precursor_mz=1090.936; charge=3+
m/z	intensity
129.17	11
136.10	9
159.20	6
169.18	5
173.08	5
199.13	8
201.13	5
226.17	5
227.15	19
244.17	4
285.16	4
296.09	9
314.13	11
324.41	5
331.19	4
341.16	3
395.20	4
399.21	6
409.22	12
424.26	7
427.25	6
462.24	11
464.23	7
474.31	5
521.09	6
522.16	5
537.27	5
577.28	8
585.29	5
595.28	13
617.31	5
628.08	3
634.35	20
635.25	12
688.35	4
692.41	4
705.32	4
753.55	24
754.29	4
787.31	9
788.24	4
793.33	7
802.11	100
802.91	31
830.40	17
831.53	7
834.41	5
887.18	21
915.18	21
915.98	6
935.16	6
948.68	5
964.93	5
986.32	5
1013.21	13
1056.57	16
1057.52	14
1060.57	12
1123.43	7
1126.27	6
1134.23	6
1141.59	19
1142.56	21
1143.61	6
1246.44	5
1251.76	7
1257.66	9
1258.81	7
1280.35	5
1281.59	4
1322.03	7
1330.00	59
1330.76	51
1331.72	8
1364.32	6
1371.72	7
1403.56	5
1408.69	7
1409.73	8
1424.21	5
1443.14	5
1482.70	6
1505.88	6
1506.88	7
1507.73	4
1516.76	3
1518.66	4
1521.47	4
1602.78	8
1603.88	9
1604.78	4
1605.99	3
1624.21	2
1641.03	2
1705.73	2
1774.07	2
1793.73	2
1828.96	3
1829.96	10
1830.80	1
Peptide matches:
- SVPESLPPVNLLPVPEPPPAVPEKPTEEIAK, fairly confident, 90%
Molecular formula: C151H244N34O46; Calculated monoisotopic mass: 3269.7799 Da; Share of listed intensity explained: 43%; Bond coverage: 10 of 30; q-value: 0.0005; Precursor neutral mass: 3269.786 Da; Residues whose order the peaks leave open: S1-L6, P7-N10, P13-V14, P15-E16, P19-V21, P22-K24, P25-E28, I29-K31
Peak annotations:
y3: 331.19
y7: 787.31
y10: 1141.59
y13: 1408.69
y14: 1505.88
y14²⁺: 753.55
y15: 1602.78
y15²⁺: 802.11
y17: 1828.96
y17²⁺: 915.18
y19²⁺: 1013.21
y21²⁺: 1126.27
y25²⁺: 1330.00
y25³⁺: 887.18
y1-H2O: 129.17
y2-NH3: 201.13
y3-NH3: 314.13
y20-H2O²⁺: 1060.57
b2-H2O: 169.18
b4-H2O: 395.20
b6-H2O: 595.28
b7-H2O: 692.41
a2: 159.20
b21-H2O²⁺ or y30-NH3³⁺: 1056.57
y7 iso1: 788.24
y14 iso1: 1506.88
y15 iso1: 1603.88

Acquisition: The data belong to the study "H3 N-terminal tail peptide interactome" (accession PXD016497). Organism(s): Xenopus laevis. Cleavage enzyme: trypsin. Mass spectrometer Orbitrap Fusion, fragmentation HCD. Fragment tolerance: 0.5 m/z.